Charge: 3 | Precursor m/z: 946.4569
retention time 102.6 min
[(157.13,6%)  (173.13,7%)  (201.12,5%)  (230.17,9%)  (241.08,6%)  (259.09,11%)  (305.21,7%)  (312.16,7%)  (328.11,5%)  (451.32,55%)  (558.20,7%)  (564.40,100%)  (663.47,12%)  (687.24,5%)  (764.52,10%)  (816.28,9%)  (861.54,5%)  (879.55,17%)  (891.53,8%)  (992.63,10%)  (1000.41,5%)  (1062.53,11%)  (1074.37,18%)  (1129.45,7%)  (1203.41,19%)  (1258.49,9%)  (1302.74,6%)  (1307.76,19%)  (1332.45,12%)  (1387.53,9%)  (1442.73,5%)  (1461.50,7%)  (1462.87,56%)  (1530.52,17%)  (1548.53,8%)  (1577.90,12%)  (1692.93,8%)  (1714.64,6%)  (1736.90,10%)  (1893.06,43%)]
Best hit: AIPAGC[Carbamidomethyl]GDEEEEEEESILDTVLK[TMTpro]
Estimated confidence: good, 90%
Mods: carbamidomethylation on C6 and a TMTpro tag on K23 | Calculated mass: 2836.3497 Da | Error: -0.3 ppm | Matched intensity: 50% | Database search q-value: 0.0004 | From protein: Complexin-2 (Cplx2, P84087) | Protein's organism: Rattus norvegicus | Observed mass: 2836.349 Da | Order taken from the database: A1-E10, E14-I17
Peak labels: 564.40 is y2 | 451.32 is y1 | 879.55 is y5 | 663.47 is y3 | 259.09 is internal-EE | 764.52 is y4 | 992.63 is y6 | 1258.49 is b12 | 1387.53 is b13 | 1129.45 is b11 | 558.20 is internal-PAGC[Carbamidomethyl]GD | 305.21 is intact tag | 173.13 is internal-SI-CO | 1714.64 is b16-H2O | 157.13 is a2 | 241.08 is internal-EE-H2O | 861.54 is y5-H2O | 201.12 is internal-SI | 1000.41 is b10

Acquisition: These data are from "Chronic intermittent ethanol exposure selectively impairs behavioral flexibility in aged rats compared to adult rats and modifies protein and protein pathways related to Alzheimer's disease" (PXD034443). Taxon: Rattus norvegicus. Experimental condition: material: hippocampus; time: young adult (8 weeks old at start); tmt mix: ethanol gavage and water gavage rats; fraction: 6. Digestion protease: trypsin. Measured on Q Exactive HF.